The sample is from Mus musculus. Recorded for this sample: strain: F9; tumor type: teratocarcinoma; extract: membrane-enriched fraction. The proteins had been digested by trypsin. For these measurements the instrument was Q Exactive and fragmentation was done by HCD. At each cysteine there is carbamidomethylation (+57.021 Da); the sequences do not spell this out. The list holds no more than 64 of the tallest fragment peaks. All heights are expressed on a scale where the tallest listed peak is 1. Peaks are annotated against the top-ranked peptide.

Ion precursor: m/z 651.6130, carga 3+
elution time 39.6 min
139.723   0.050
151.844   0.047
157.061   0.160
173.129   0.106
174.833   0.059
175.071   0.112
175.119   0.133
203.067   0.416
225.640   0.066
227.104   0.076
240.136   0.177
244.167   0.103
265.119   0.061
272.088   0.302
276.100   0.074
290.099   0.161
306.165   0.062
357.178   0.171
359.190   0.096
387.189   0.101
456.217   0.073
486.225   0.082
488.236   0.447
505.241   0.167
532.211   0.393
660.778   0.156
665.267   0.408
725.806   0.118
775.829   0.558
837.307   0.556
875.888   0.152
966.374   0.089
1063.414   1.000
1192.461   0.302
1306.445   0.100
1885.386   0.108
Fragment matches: [(175.119, "y1 +R"), (505.241, "y4 +SQD"), (665.267, "y5 +C"), (837.307, "y7 +GD"), (966.374, "y8 +E"), (1063.414, "y9 +P"), (532.211, "y9++"), (1192.461, "y10 +E"), (660.778, "y11++ +K"), (775.829, "y13++ +TE"), (875.888, "y15++ +SI"), (203.067, "b2 +SD"), (290.099, "b3 +S"), (272.088, "b3-H2O"), (486.225, "b5-H2O"), (175.071, "a2"), (227.104, "internal-EP"), (387.189, "internal-EKE"), (488.236, "internal-TEKE")]
Possible identities:
  SDSITEKEPEGDCSQDR (confidence 99%)
PTMs: only the fixed ones; Chemical formula: C75H121N23O36S; Monoisotopic mass: 1951.8065 Da; Precursor mass error: +5.4 ppm; Explained intensity: 77%; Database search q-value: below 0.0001; Source protein: Nucleolar GTP-binding protein 2 (Gnl2, Q99LH1); Residues: 502-518; Species: Mus musculus; Order taken from the database: S1-D2, T5-E6, G11-D12, S14-D16